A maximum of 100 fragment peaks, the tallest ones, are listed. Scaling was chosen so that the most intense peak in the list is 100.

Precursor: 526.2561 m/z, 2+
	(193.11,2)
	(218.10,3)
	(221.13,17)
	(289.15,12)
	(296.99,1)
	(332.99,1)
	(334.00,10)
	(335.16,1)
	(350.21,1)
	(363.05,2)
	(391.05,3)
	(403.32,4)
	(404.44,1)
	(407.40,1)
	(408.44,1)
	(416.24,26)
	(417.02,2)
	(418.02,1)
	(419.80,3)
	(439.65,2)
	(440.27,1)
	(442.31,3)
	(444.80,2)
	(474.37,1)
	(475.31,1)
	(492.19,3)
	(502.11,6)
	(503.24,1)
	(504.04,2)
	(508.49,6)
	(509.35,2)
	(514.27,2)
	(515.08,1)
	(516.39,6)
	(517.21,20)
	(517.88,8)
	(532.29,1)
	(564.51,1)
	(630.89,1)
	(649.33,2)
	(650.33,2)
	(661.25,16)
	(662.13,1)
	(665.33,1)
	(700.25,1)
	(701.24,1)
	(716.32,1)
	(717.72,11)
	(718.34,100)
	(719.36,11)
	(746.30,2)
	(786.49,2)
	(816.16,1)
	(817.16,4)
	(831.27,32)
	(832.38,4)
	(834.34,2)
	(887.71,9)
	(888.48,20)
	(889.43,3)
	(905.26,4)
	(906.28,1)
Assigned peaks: y7 (718.34), y8 (831.27), y8^2 (416.24), y9 (888.48), parent-H2O^2 (517.21), b2 (221.13), y6 (661.25), y3 (289.15), y7+i (719.36), b3 (334.00), b5-H2O (502.11), b9 (905.26), y8+i (832.38), b8-NH3 (817.16), y4 (403.32), y2 (218.10), y9+i (889.43), a5 (492.19), b4 (391.05), b8 (834.34), y9^2 (444.80), a2 (193.11), y5-H2O (514.27), b6 (649.33), b5-H2O+i (503.24), y6+i (662.13), b9+i (906.28), y4+i (404.44)
Top candidate: YGLGEENAAK - near certain, 99%
PTMs: none
Chemical formula: C45H70N12O17
Precursor mass error: -0.5 ppm
Bonds covered: 8 of 9
Neutral mass: 1050.498 Da
Stretches of unproven order: none

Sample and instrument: The origin of the sample is Oryza sativa. Recorded for this sample: material: undifferentiated cultured cells; extract: tryptic digest; fraction: SCX fraction 1. Digestion protease: trypsin. Run on LTQ Orbitrap. Fragment masses are of low resolution, good to about 0.5 m/z.